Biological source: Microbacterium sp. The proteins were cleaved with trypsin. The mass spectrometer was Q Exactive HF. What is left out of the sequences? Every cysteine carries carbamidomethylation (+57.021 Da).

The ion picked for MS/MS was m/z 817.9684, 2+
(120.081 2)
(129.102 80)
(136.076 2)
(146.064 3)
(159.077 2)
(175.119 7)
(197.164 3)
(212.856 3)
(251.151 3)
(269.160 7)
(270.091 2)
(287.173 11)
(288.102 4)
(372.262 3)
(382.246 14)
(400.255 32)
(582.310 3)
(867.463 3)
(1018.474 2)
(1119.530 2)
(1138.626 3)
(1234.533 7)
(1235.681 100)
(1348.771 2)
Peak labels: y1+ (175.119), y4+ (582.310), y7+ (867.463), y10+ (1138.626), y11+ (1235.681), y12+ (1348.771), b2+ (159.077), b3+ (287.173), b4+ (400.255), b3-H2O+ (269.160), b4-H2O+ (382.246), a4+ (372.262), F immonium (120.081), Y immonium (136.076)
Potential peptides:
* GTKIPATVTALPFYR (prob. 99%)
Modifications: none; Formula: C77H123N19O20; Calculated mass: 1633.9192 Da; Precursor mass error: +1.9 ppm; Explained intensity: 64%; Backbone bonds with an ion: 7 of 14; Neutral mass: 1633.922 Da